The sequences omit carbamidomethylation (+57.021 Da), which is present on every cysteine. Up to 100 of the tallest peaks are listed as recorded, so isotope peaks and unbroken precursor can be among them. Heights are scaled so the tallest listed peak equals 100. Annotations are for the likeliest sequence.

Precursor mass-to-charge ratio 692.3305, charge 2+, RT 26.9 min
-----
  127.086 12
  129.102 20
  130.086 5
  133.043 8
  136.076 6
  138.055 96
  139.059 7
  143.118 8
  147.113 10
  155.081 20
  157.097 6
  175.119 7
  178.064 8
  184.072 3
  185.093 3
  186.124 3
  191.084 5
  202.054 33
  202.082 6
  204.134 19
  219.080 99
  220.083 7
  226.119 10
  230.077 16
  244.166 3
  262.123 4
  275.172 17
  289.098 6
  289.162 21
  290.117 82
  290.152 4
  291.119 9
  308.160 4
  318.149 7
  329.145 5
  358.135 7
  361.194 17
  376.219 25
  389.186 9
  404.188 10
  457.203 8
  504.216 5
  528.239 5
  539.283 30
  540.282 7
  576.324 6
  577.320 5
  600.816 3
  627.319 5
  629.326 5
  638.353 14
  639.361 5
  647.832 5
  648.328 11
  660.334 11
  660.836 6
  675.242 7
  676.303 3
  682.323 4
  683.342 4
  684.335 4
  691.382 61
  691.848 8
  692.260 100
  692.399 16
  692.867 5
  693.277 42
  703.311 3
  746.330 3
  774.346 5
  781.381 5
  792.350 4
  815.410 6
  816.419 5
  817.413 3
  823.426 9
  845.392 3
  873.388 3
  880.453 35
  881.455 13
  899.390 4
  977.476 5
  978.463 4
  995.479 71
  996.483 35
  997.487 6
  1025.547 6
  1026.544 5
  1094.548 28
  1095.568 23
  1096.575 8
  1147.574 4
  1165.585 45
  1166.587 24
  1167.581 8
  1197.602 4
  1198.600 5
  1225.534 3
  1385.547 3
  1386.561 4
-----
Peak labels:
219.080  b2
290.117  b3
995.479  y10
1165.585  y12
996.483  y10 13C
880.453  y9
539.283  y5
1094.548  y11
376.219  y4
1166.587  y12 13C
155.081  b2-CH4SO
129.102  y1-H2O
204.134  y2
361.194  a4
275.172  y3
230.077  int DGG
638.353  y6
881.455  y9 13C
660.334  prec-CH4SO++
147.113  y1
226.119  b3-CH4SO
291.119  b3 13C
389.186  b4
823.426  y8
1167.581  y12 13C2
318.149  int M[Oxidation]AV
540.282  y5 13C
220.083  b2 13C
358.135  int DGGQ
997.487  y10 13C2
660.836  prec-CH4SO++ 13C
136.076  imm(Y)
191.084  a2
504.216  b5
329.145  int VDGG
781.381  b9-CH4SO
639.361  y6 13C
977.476  y10-H2O
130.086  y1-NH3
1147.574  y12-H2O
262.123  a3
186.124  y2-H2O
Peptide call: AM[Oxidation]AVDGGQVYTAGK, 99%
Modified residues: oxidation on M2; Formula: C58H94N16O21S; Precursor error: -2.6 ppm; Cleavages seen: 11 of 13; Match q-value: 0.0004; Measured neutral mass: 1382.646 Da; Cleavage: one end was not made by the enzyme; Order not fixed by the main ion series: A1-M2, G7-Q8

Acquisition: The material is from Dicentrarchus labrax. Recorded for this sample: material: blood serum. Enzymatic digestion was performed using trypsin. The instrument used was Orbitrap Exploris 480.